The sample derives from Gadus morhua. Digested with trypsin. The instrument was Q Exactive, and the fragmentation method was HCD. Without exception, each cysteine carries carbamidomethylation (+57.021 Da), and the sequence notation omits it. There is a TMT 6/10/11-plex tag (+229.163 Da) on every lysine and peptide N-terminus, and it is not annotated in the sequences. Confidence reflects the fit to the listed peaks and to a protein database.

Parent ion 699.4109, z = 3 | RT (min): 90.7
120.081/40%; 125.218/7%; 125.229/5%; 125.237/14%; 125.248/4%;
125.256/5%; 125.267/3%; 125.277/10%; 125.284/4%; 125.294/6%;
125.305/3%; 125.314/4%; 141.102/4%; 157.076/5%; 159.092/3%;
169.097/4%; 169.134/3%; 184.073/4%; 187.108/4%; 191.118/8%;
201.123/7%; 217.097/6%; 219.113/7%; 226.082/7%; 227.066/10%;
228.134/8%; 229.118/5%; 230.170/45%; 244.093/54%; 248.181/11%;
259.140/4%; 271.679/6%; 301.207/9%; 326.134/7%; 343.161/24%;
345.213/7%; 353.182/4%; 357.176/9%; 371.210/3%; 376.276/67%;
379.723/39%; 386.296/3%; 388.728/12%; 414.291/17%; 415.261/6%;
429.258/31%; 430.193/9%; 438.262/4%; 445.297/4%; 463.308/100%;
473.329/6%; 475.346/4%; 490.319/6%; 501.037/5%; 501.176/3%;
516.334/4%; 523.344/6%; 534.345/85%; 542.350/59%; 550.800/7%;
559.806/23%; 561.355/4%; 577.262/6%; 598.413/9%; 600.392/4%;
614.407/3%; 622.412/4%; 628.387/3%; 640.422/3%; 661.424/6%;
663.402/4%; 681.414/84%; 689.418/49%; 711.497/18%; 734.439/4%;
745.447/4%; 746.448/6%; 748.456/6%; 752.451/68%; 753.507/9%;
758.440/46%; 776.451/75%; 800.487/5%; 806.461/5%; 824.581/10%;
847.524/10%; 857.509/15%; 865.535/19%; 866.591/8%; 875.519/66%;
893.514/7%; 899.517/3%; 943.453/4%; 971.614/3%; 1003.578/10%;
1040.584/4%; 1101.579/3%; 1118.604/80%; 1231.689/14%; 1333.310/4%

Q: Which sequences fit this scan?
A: ALQFSVQDLLAFASK, probability 0.99

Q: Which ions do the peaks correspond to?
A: 376.276: y1 +K, 463.308: y2 +S, 534.345: y3 +A, 681.414: y4 +F, 752.451: y5 +A, 865.535: y6 +L, 301.207: b1 +A, 414.291: b2 +L, 542.350: b3 +Q, 689.418: b4 +F, 776.451: b5 +S, 875.519: b6 +V, 1003.578: b7 +Q, 1118.604: b8 +D, 1231.689: b9 +L, 445.297: y2-H2O, 516.334: y3-H2O, 663.402: y4-H2O, 734.439: y5-H2O, 847.524: y6-H2O, 758.440: b5-H2O, 857.509: b6-H2O, 1101.579: b8-NH3, 386.296: a2, 661.424: a4, 748.456: a5, 169.097: internal SV-H2O, 187.108: internal SV, 191.118: internal AF-CO, 201.123: internal DL-CO, 219.113: internal AF, 228.134: internal VQ, 229.118: internal DL, 244.093: internal QD, 343.161: internal VQD, 357.176: internal QDL, 430.193: internal SVQD, 120.081: immonium F, 230.170: whole tag

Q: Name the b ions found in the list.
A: b1, b2, b3, b4, b5, b6, b7, b8 and b9.